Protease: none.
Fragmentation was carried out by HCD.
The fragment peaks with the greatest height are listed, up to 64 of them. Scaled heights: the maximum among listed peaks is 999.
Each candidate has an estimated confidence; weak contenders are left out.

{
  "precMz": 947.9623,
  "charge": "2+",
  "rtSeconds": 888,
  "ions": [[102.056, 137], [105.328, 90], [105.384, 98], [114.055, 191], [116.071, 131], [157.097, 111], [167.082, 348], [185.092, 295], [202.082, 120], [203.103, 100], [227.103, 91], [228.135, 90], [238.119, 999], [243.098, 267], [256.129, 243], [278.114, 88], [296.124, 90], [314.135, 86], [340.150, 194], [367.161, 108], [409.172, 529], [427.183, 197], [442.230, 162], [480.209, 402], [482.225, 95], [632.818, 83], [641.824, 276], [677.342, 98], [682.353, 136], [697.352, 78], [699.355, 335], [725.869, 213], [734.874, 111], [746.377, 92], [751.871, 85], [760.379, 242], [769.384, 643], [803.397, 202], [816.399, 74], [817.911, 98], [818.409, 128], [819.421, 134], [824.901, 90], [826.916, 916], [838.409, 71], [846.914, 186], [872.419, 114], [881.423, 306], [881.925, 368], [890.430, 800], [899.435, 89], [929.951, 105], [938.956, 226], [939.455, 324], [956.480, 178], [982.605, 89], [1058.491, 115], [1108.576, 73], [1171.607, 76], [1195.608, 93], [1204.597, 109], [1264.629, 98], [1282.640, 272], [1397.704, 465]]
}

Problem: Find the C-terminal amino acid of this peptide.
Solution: Proline, symbol P.

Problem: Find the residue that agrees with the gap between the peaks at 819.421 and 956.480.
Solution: The interval measures 137.059 and matches histidine (H), residue mass 137.059.

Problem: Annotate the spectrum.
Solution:
m/z 116.071: y1 +P
m/z 203.103: y2 +S
m/z 819.421: y8
m/z 956.480: y9 +H
m/z 1171.607: y11 +SK
m/z 1397.704: y13 +PE
m/z 699.355: y13++
m/z 734.874: y14++ +A
m/z 826.916: y16++ +PS
m/z 114.055: b1 +[Acetyl]-A
m/z 243.098: b2 +E
m/z 340.150: b3 +P
m/z 427.183: b4 +S
m/z 1204.597: b11
m/z 746.377: b14++ +SSL
m/z 803.397: b15++ +N
m/z 846.914: b16++ +S
m/z 890.430: b17++ +S
m/z 185.092: y2-H2O
m/z 1282.640: y12-H2O
m/z 641.824: y12-H2O++
m/z 725.869: y14-H2O++
m/z 769.384: y15-H2O++
m/z 817.911: y16-H2O++
m/z 818.409: y16-NH3++
m/z 409.172: b4-H2O
m/z 480.209: b5-H2O
m/z 1058.491: b10-H2O
m/z 881.423: b17-H2O++
m/z 938.956: prec-H2O++
m/z 202.082: internal-NS
m/z 227.103: internal-EP
m/z 228.135: internal-LN
m/z 238.119: internal-PSA-H2O
m/z 256.129: internal-PSA
m/z 296.124: internal-EPS-H2O
m/z 314.135: internal-EPS
m/z 442.230: internal-PESK
m/z 482.225: internal-PSAPE
m/z 102.056: E immonium
m/z 881.925: b17-H2O++ iso1
m/z 939.455: prec-H2O++ iso1

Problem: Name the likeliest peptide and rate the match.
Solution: [Acetyl]-AEPSAPESKHKSSLNSSP
ID confidence: 99%

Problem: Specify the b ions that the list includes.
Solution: b1, b2, b3, b4, b11, b14, b15, b16 and b17.

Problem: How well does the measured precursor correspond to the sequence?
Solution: With a calculated m/z of 947.9607, the error comes to +1.7 ppm.